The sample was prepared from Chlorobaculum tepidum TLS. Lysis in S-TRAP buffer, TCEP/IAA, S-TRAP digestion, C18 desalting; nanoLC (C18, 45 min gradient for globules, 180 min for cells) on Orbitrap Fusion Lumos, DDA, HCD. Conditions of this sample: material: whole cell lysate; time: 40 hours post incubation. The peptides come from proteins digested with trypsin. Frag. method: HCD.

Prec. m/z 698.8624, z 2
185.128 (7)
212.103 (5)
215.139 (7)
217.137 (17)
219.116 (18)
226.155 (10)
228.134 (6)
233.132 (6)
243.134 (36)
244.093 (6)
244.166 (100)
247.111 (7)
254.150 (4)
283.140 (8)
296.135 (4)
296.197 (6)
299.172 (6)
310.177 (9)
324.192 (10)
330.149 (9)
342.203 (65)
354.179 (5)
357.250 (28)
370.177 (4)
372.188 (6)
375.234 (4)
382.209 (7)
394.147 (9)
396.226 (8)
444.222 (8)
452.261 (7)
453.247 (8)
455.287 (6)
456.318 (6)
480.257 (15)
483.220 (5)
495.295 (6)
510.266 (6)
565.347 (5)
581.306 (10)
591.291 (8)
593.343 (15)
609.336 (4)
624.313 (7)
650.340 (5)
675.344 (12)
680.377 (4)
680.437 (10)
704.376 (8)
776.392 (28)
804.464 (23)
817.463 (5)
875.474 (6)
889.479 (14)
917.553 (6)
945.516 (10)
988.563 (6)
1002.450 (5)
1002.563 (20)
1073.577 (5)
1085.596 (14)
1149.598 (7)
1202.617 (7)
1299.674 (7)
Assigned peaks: 370.18 = y3-NH3; 444.22 = y4; 591.29 = y5; 650.34 = y11²⁺; 675.34 = b6-H2O; 704.38 = y6; 817.46 = y7; 945.52 = y8; 1073.58 = y9; 1202.62 = y10; 1299.67 = y11
Proposed sequence: PPEQQIIFGPDR
Conf.: 0.90
Precursor error: -3.2 ppm | Cleavages seen: 8 of 11 | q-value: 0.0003 | Source protein: Quinolinate synthase (nadA, Q8KEW2) | Taxon: Chlorobaculum tepidum | Specificity: one end was not made by the enzyme | Stretches of unproven order: G9-R12